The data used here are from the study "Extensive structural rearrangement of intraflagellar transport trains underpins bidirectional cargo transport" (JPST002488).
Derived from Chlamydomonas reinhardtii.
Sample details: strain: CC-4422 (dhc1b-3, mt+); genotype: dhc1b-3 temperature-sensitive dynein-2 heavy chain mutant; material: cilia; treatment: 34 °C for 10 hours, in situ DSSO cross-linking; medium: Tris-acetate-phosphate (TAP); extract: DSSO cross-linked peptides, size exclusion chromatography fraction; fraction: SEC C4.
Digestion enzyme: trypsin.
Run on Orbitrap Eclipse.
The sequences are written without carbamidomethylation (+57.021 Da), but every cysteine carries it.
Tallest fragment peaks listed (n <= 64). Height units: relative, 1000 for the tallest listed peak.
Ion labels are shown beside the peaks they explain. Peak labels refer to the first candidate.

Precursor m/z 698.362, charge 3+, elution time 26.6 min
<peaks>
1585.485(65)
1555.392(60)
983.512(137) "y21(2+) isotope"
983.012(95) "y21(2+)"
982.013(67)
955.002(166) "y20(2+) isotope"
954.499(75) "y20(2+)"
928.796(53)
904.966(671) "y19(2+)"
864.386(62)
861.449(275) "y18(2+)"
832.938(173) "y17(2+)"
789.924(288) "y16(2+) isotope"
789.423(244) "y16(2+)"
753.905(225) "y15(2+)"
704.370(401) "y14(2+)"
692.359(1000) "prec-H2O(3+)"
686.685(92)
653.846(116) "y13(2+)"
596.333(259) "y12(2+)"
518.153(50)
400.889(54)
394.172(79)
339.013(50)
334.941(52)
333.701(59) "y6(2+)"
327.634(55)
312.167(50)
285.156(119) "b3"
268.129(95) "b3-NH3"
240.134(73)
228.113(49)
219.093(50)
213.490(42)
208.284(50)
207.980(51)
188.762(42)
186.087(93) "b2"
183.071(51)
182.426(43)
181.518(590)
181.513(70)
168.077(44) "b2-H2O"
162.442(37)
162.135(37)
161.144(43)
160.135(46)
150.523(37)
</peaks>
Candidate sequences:
#1 QGVSGSAVTDGSRPGAPPSPLR (confidence 99%)
Mods: none; Molecular formula: C87H145N29O31; Intensity explained: 68%; Organism: Chlamydomonas reinhardtii; Residues the ladder does not order: G11-A16, P17-R22